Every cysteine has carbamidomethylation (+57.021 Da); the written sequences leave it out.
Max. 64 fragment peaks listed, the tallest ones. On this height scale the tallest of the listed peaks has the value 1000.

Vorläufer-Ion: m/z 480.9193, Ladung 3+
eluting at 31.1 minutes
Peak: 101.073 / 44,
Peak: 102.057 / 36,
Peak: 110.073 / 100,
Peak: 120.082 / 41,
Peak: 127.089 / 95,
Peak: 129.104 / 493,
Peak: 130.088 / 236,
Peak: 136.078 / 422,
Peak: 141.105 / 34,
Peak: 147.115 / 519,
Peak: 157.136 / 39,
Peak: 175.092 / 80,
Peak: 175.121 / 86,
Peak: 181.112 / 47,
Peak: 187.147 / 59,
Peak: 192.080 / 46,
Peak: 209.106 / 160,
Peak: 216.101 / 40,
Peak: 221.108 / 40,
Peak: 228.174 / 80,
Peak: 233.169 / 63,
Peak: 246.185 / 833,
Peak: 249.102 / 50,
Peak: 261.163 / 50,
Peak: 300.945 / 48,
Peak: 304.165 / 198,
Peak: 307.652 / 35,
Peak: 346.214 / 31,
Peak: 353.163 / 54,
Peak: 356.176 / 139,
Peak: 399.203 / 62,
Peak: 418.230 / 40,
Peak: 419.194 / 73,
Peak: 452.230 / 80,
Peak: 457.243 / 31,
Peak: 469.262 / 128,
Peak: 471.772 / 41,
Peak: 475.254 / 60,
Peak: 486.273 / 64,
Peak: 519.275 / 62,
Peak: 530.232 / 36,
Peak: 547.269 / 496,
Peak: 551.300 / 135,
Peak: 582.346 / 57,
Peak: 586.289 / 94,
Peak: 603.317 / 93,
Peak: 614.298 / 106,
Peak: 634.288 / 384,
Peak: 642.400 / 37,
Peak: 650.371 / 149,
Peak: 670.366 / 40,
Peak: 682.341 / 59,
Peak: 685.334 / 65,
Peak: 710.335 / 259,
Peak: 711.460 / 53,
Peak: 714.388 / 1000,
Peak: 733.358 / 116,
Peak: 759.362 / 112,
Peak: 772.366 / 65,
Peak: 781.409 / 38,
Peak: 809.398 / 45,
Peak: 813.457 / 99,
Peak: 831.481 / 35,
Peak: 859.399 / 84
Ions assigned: 147.115 is y1, 399.203 is y3, 614.298 is y5, 307.652 is y5^2+, 685.334 is y6, 772.366 is y7, 859.399 is y8, 209.106 is b2, 356.176 is b3, 469.262 is b4, 582.346 is b5, 129.104 is y1-H2O, 130.088 is y1-NH3, 181.112 is a2, 353.163 is SQH internal, 101.073 is immonium Q, 110.073 is immonium H, 120.082 is immonium F
Candidates, best first:
1) AHFLISSASQHDK 99%
Molecular formula: C63H97N19O20
Monoisotopic mass: 1439.7157 Da
Mass error: +14.1 ppm

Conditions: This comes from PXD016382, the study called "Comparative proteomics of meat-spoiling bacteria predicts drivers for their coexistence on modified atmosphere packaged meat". Conditions of this sample: material: bacterial cells; medium: meat simulation medium; time: exponential growth phase. Enzyme used for proteolysis: trypsin. Run on Q Exactive HF-X, fragmented with HCD.